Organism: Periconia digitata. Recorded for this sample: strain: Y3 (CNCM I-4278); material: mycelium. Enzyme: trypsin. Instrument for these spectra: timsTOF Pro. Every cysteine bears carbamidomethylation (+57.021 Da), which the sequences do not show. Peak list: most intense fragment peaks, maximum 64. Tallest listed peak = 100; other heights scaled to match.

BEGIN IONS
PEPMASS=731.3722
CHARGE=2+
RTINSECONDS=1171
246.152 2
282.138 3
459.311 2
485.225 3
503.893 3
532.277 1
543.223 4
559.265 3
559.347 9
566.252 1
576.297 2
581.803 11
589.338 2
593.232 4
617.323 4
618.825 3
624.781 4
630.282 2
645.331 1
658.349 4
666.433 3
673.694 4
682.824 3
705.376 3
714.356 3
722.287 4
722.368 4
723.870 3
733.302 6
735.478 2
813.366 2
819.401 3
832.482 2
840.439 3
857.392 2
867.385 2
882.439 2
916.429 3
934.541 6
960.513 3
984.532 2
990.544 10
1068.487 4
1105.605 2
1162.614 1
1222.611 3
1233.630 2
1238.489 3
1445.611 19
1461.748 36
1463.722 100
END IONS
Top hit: EVAGDGTTTATVLAR, almost certain, 99%
Calculated monoisotopic mass: 1460.7471 Da | Mass error: -11.8 ppm | Intensity explained: 29% | Bonds covered: 7 of 14 | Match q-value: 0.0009 | Taxon: Periconia digitata | Neutral mass: 1460.730 Da | Residues the ladder does not order: E1-V2, G6-T7, T8-A10, T11-L13, A14-R15
Fragment ions: 246.15 (y_2), 282.14 (b_3-H2O), 559.35 (y_5), 581.80 (y_12 2+), 617.32 (y_13 2+), 630.28 (b_7), 658.35 (y_14-NH3 2+), 722.37 (p-H2O 2+), 832.48 (y_8), 990.54 (y_10), 1105.61 (y_11), 1162.61 (y_12), 1233.63 (y_13), 1461.75 (p)